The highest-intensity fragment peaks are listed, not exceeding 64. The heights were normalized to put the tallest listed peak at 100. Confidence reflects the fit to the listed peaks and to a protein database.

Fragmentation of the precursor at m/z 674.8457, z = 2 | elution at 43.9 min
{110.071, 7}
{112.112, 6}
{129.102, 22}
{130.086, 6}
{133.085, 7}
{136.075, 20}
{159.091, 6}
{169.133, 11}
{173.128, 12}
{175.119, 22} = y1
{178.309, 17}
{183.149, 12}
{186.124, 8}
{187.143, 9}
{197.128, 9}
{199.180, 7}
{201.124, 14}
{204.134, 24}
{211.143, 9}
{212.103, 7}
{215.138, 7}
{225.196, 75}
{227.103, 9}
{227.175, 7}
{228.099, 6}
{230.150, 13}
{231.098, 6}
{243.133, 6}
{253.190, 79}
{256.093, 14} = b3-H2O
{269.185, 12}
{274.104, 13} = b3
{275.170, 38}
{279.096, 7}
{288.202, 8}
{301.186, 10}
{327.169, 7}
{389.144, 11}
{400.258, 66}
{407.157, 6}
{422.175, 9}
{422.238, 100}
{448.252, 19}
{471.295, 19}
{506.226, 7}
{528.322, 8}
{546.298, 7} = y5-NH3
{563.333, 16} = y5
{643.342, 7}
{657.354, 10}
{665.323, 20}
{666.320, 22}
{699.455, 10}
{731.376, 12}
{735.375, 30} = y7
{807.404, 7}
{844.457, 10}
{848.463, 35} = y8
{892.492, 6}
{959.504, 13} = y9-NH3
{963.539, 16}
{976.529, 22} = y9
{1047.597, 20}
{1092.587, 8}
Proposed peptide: DGTVQLGDFGIAR
Certainty: 99%
Other candidates: nothing close
Mods: none
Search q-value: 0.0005
From protein: Serine/threonine-protein kinase Nek1 (Nek1, P51954)
Precursor neutral mass: 1347.677 Da

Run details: The sample originates from Mus musculus. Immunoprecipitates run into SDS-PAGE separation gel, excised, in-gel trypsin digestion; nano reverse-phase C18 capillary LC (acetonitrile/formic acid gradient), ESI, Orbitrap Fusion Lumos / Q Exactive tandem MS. Digestion was done with trypsin. Fragment spectra were generated by HCD and measured on Orbitrap Fusion Lumos.